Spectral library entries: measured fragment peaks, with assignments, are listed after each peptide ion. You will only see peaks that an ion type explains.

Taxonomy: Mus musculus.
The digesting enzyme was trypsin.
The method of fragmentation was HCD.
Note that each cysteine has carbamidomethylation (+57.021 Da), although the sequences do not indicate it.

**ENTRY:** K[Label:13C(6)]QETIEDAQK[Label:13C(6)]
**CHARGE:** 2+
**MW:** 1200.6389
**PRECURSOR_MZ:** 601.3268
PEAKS
101.071 ... 1337 [imm Q]
102.055 ... 408 [imm E]
135.122 ... 10000 [y_1-H2O]
136.106 ... 1372 [y_1-NH3]
153.133 ... 2549 [y_1]
200.103 ... 454 [internal-AQ]
245.170 ... 1351 [b_2-H2O]
246.154 ... 2419 [b_2-NH3]
263.181 ... 1086 [b_2]
264.164 ... 1571 [y_2-NH3]
281.191 ... 506 [y_2]
352.228 ... 1080 [y_3]
467.255 ... 1045 [y_4]
493.274 ... 319 [b_4]
596.297 ... 1287 [y_5]
810.425 ... 1182 [y_7]
850.420 ... 359 [b_7]
939.470 ... 1725 [y_8]
1049.509 ... 333 [b_9]
1050.508 ... 594 [y_9-NH3]
ID confidence: confident

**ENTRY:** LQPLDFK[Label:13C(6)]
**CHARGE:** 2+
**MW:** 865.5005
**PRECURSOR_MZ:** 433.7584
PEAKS
70.066 ... 1486 [imm P]
84.045 ... 375 [imm Q-NH3]
86.097 ... 10000 [imm L/I]
101.072 ... 176 [imm Q]
120.081 ... 1296 [imm F]
135.123 ... 1564 [y_1-H2O]
136.107 ... 638 [y_1-NH3]
153.133 ... 1603 [y_1]
183.150 ... 797 [internal-PL-CO]
211.145 ... 647 [internal-PL]
225.124 ... 1085 [b_2-NH3]
242.150 ... 1141 [b_2]
282.190 ... 179 [y_2-H2O]
300.202 ... 1963 [y_2]
326.172 ... 2632 [internal-PLD]
415.228 ... 725 [y_3]
473.240 ... 348 [internal-PLDF]
528.314 ... 295 [y_4]
625.366 ... 1365 [y_5]
ID confidence: confident

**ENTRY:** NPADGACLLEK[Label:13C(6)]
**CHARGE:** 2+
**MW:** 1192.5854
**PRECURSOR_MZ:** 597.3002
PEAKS
102.056 ... 1399 [imm E]
133.043 ... 1454 [imm C(cam)]
135.122 ... 7886 [y_1-H2O]
136.106 ... 6909 [y_1-NH3]
153.133 ... 10000 [y_1]
184.108 ... 1564 [a_2]
195.076 ... 7663 [b_2-NH3]
212.103 ... 7546 [b_2]
264.164 ... 3850 [y_2-H2O]
265.129 ... 1298 [b_3-H2O]
266.114 ... 4264 [b_3-NH3]
282.175 ... 4910 [y_2]
387.206 ... 2043 [internal-CLL]
395.259 ... 2327 [y_3]
668.372 ... 4002 [y_5]
796.435 ... 1749 [y_7]
911.456 ... 6389 [y_8]
982.490 ... 4689 [y_9]
ID confidence: confident

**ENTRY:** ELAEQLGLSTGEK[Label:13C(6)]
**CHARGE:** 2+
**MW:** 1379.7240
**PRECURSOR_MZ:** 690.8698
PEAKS
101.071 ... 1720 [imm Q]
102.055 ... 2245 [a_1]
135.122 ... 1170 [y_1-H2O]
136.106 ... 591 [y_1-NH3]
153.133 ... 1573 [y_1]
171.113 ... 388 [internal-LG]
173.092 ... 619 [internal-AE-CO]
189.087 ... 547 [internal-ST]
201.087 ... 4373 [internal-AE]
215.139 ... 10000 [a_2]
225.123 ... 400 [b_2-H2O]
240.097 ... 727 [internal-EQ-H2O]
243.133 ... 2693 [b_2]
258.109 ... 728 [internal-EQ]
296.160 ... 2245 [b_3-H2O]
314.171 ... 812 [b_3]
329.145 ... 1455 [internal-AEQ]
339.196 ... 1946 [y_3]
440.244 ... 1383 [y_4]
442.229 ... 492 [internal-LAEQ]
527.277 ... 4624 [y_5]
640.359 ... 646 [y_6]
697.382 ... 7686 [y_7]
810.463 ... 3313 [y_8]
920.512 ... 456 [y_9-H2O]
921.493 ... 1979 [y_9-NH3]
938.521 ... 1910 [y_9]
1049.562 ... 405 [y_10-H2O]
1067.569 ... 1487 [y_10]
1138.598 ... 1937 [y_11]
ID confidence: confident

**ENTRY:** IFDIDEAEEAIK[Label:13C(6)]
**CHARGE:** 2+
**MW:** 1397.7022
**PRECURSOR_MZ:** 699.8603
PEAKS
102.055 ... 530 [imm E]
120.081 ... 10000 [imm F]
135.122 ... 740 [y_1-H2O]
153.133 ... 1125 [y_1]
201.087 ... 754 [internal-EA]
233.165 ... 7998 [a_2]
245.078 ... 574 [internal-DE]
261.160 ... 2183 [b_2]
263.102 ... 2308 [internal-FD]
266.217 ... 628 [y_2]
316.114 ... 976 [internal-DEA]
330.129 ... 2269 [internal-EAE]
337.255 ... 1685 [y_3]
376.186 ... 3428 [b_3]
401.166 ... 1144 [internal-AEEA]
445.159 ... 556 [internal-DEAE]
466.297 ... 1824 [y_4]
595.337 ... 684 [y_5]
666.373 ... 863 [y_6]
910.443 ... 2605 [y_8]
1023.528 ... 651 [y_9]
1138.557 ... 1022 [y_10]
ID confidence: confident